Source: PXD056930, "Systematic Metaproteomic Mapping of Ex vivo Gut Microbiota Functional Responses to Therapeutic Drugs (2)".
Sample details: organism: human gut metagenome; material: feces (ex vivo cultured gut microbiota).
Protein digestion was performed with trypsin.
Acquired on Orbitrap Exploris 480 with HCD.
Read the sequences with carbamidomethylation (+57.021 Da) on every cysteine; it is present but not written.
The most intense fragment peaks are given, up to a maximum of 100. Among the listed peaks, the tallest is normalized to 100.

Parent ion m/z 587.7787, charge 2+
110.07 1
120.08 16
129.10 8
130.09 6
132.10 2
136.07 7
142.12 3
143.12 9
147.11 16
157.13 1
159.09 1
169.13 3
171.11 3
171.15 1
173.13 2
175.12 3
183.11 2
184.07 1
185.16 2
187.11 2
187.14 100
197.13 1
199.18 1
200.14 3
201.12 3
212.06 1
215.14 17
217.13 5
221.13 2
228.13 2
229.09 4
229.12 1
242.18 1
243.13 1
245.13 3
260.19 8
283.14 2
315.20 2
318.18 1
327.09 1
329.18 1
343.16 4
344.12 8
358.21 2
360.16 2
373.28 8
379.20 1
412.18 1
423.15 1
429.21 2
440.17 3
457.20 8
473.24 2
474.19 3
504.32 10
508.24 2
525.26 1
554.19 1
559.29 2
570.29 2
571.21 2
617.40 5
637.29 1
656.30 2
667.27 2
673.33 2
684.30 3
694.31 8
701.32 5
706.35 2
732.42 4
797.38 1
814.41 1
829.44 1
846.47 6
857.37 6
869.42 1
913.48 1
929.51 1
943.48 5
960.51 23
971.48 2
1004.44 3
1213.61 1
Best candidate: GLFYGEEGFR (toss-up, 45%); else GIFYGEEGFR (toss-up, 45%)
Mass alone cannot separate the I and L versions.
Identified fragments (top candidate):
120.08: F immonium
136.07: Y immonium
143.12: a2
171.11: b2
175.12: y1
318.18: b3
379.20: y3
508.24: y4
637.29: y5
694.31: y6
857.37: y7
1004.44: y8
Another precursor seems to contribute: TLNNDIMLIK, 2+, precursor 587.83. Ions: y1 147.11, b2 215.14, y2 260.19, b3 329.18, y3 373.28, y4 504.32, y5 617.40, y6 732.42, y7 846.47, y8 960.51